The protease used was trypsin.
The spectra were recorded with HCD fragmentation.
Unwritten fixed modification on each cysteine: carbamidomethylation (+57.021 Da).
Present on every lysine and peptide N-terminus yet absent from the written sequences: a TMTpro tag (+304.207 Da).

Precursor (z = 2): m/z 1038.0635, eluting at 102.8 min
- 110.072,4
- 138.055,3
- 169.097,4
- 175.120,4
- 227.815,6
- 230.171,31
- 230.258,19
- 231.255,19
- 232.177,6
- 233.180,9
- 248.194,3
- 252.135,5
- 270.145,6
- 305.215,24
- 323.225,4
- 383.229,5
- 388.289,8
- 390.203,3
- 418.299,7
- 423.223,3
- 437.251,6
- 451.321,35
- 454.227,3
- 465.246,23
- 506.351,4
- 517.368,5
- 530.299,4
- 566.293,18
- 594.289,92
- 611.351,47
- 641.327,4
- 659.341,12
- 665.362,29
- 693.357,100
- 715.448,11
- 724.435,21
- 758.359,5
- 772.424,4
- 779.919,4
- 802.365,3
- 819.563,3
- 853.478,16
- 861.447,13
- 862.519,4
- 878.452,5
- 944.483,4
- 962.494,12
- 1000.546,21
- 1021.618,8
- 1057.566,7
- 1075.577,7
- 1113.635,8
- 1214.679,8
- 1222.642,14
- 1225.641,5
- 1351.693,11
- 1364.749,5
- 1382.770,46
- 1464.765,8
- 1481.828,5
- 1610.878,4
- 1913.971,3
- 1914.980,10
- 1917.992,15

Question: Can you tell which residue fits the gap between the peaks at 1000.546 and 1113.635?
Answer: The two peaks differ by 113.089; this matches leucine or isoleucine (L/I), residue mass 113.084.

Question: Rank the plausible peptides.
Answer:
#1 CEVPATLFEICK (99%)

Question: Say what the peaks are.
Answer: b3+ 693.36, b2+ 594.29, y2+ 611.35, y9+ 1382.77, y1+ 451.32, a3+ 665.36, tag ion 305.22, b1+ 465.25, y3+ 724.44, y5+ 1000.55, a2+ 566.29, y4+ 853.48, b8+ 1222.64, b5+ 861.45, b6+ 962.49, PATLFE internal 659.34, b9+ 1351.69, y6+ 1113.64, y7+ 1214.68, b10+ 1464.77, b7+ 1075.58, b7-H2O+ 1057.57, PAT internal 270.15, a1+ 437.25, y10+ 1481.83, PAT-H2O internal 252.14, PATL internal 383.23, y9-H2O+ 1364.75, PA internal 169.10, PATLF internal 530.30, y11+ 1610.88, b6-H2O+ 944.48, LFE internal 390.20

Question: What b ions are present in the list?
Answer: b1, b2, b3, b5, b6, b7, b8, b9 and b10.

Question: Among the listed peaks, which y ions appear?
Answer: y1, y2, y3, y4, y5, y6, y7, y9, y10 and y11.